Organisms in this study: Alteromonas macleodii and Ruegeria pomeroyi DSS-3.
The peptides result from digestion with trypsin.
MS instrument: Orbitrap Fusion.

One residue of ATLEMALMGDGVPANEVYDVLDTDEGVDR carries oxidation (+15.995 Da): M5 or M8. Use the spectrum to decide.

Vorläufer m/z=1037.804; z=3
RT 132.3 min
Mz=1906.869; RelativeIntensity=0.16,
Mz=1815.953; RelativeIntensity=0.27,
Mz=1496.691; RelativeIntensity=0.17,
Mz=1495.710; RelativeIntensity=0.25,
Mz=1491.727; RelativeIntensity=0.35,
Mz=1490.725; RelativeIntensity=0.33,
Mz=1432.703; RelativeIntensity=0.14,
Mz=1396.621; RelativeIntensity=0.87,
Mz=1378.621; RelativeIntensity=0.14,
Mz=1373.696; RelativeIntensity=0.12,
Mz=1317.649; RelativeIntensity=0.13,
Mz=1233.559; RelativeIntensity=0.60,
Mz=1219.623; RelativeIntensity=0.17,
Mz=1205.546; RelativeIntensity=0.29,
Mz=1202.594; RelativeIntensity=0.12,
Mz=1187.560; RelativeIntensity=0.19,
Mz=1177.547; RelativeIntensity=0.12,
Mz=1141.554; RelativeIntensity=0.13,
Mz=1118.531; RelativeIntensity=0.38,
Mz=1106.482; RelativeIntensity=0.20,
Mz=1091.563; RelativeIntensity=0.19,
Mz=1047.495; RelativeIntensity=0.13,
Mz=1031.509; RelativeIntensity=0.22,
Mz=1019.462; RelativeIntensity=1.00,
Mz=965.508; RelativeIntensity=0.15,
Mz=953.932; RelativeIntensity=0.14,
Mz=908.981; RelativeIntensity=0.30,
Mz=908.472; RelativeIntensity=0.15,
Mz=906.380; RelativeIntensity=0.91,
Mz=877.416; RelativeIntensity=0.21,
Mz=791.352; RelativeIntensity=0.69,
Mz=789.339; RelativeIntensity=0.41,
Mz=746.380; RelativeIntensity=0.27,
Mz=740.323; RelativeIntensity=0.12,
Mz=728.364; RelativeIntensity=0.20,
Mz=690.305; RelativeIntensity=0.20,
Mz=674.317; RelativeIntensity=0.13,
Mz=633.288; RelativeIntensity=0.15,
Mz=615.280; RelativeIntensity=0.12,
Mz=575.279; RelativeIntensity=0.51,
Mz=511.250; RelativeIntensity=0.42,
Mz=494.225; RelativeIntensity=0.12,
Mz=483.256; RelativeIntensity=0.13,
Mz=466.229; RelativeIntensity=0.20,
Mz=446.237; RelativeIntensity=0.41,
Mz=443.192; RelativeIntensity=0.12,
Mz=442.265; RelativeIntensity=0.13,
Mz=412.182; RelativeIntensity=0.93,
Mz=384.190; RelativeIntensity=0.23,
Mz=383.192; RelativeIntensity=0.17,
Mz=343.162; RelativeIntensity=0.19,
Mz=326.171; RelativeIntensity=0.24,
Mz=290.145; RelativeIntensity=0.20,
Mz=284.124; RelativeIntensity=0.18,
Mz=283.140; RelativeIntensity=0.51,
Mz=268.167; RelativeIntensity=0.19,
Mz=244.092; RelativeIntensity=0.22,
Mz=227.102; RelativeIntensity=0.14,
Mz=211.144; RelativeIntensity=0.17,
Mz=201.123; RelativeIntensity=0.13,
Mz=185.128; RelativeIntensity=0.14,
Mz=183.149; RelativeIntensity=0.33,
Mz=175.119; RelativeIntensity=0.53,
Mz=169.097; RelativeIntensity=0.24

On the basis of b6 at 633.288 and b7 at 746.380, the site that fits is M5, not M8. The site turns out to be M5: ATLEM[Oxidation]ALMGDGVPANEVYDVLDTDEGVDR.

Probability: 0.99
Annotated peaks: 1019.462 = y9, 412.182 = int PANE, 906.380 = y8, 1396.621 = y12, 791.352 = y7, 1233.559 = y11, 175.119 = y1, 575.279 = y5, 283.140 = int PAN, 511.250 = int PANEV, 446.237 = y4, 1118.531 = y10, 1205.546 = b12, 746.380 = b7, 169.097 = int PA, 244.092 = int NE, 877.416 = b8, 290.145 = y2, 690.305 = y6, 1106.482 = b11, 728.364 = b7-H2O, 343.162 = int NEV, 268.167 = b3-H2O, 1906.869 = y17, 633.288 = b6, 953.932 = y17^2+, 185.128 = int AL, 1378.621 = y12-H2O, 1141.554 = b12-CH4SO, 674.317 = int PANEVY, 615.280 = b6-H2O